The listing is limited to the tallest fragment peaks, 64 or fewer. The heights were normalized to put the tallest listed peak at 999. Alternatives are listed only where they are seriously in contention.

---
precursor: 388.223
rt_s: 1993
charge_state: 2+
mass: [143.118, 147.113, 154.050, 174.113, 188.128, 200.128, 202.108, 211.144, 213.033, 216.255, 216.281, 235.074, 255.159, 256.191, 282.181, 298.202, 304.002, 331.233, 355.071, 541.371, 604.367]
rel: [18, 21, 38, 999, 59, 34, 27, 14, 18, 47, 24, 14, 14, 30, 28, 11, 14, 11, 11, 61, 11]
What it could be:
* SM(ox)PLALK (confidence 0.90)
Modified residues: oxidation on M2
Chemical formula: C34H62N8O10S
Monoisotopic mass: 774.4310 Da
Cleavages seen: 3 of 6
Source protein: Cytochrome c oxidase assembly factor 7 (coa7, Q5TYQ3)
Residues: 166-172
Organism: Danio rerio
Precursor neutral mass: 774.431 Da
Peak identities: y1 +K (147.113); y3 +AL (331.233); y5 +PL (541.371); b2 +SM(ox) (235.074)

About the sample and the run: Source organism: Danio rerio. The sample: material: photoreceptor outer segments (retina); genotype: bbs1 knockout; time: adult, 5 months; extract: sucrose gradient enriched outer segments. Digestion: trypsin. Fragment spectra were generated by HCD and measured on Q Exactive HF.